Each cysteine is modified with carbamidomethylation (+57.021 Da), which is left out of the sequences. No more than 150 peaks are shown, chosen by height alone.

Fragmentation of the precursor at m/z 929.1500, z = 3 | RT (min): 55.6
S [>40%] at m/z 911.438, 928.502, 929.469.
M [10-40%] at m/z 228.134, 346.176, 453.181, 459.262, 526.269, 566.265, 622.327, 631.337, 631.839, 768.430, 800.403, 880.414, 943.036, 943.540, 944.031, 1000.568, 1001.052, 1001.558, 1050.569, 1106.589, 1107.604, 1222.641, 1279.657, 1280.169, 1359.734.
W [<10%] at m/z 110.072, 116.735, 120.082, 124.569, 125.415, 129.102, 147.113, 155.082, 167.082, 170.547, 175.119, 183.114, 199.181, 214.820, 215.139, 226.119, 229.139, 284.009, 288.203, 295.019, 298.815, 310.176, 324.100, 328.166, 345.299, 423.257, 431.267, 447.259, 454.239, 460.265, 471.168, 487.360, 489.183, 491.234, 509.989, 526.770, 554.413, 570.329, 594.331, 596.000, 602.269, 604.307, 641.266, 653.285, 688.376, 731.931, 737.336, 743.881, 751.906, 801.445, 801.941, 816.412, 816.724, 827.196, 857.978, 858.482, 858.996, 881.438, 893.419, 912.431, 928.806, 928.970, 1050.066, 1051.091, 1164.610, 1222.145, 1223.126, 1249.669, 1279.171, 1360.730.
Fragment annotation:
- 110.07: immonium H
- 175.12: y1
- 228.13: b2
- 229.14: b2 isotope
- 526.27: y8++
- 526.77: y8++ isotope
- 622.33: y10-H2O++
- 631.34: y10++
- 631.84: y10++ isotope
- 688.38: y5
- 751.91: y12++
- 801.45: y13++
- 801.94: y13++ isotope
- 857.98: y14++
- 858.48: y14++ isotope
- 943.04: y16++
- 943.54: y16++ isotope
- 1000.57: y17++
- 1050.07: y18++
- 1050.57: y18++ isotope
- 1164.61: y9
- 1222.15: y21++
- 1222.64: y21++ isotope
- 1279.17: y22++
Match: LNNDDNVDGLLVQLPLPEHIDERR selected as M+1
Match confidence: tentative
Could also be: LNN(deam)DDNVDGLLVQLPLPEHIDERR (doubtful); LNNDDN(deam)VDGLLVQLPLPEHIDERR (doubtful)
Protein: Bifunctional methylenetetrahydrofolate dehydrogenase/cyclohydrolase, mitochondrial (MTHFD2, P13995)

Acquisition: In terms of species, the sample is from Homo sapiens. The proteins had been digested by trypsin. The spectra were recorded with HCD fragmentation.